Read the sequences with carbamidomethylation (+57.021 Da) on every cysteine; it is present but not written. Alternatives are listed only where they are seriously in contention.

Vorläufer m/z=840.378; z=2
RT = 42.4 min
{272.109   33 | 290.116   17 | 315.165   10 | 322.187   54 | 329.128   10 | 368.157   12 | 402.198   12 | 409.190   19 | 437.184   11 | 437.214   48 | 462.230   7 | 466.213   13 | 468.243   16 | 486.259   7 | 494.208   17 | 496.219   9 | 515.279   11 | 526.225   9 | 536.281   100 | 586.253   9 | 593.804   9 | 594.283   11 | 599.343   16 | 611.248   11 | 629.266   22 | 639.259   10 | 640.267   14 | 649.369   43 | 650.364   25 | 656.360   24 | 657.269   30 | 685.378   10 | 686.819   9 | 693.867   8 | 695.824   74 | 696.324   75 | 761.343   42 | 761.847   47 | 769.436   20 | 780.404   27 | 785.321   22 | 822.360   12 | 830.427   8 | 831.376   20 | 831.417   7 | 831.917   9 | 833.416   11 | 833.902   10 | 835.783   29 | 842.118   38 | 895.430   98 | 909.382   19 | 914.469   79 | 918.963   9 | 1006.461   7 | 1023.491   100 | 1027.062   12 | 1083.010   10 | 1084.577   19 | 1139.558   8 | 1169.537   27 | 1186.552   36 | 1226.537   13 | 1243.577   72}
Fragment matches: 322.19 is y2 | 437.21 is y3 | 536.28 is y4 | 649.37 is y5 | 780.40 is y6 | 895.43 is y7 | 1023.49 is y8 | 1186.55 is y9 | 1243.58 is y10 | 695.82 is y11++ | 761.34 is y12++ | 290.12 is b3 | 437.18 is b4 | 494.21 is b5 | 657.27 is b6 | 785.32 is b7 | 1006.46 is y8-NH3 | 1169.54 is y9-NH3 | 686.82 is y11-H2O++ | 272.11 is b3-H2O | 639.26 is b6-H2O | 409.19 is a4 | 466.21 is a5 | 831.38 is precursor-H2O++ | 368.16 is internal-FGY | 496.22 is internal-FGYQ | 696.32 is y11++ M+1 | 761.85 is y12++ M+1
Candidate: GTMFGYQDMIVDFR
ID confidence: 99%
PTMs: none; Elemental formula: C75H110N18O22S2; Calculated monoisotopic mass: 1678.7483 Da; Backbone bonds with an ion: 11 of 13; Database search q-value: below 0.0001

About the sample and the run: Sample species: Flavobacterium sp. F52. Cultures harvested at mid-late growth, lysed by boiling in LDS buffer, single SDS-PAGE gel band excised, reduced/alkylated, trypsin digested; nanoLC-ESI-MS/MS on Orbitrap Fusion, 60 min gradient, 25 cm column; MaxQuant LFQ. The sample: material: whole cells; medium: minimal A medium with glucose. The enzyme used for digestion was trypsin. Source instrument: Orbitrap Fusion.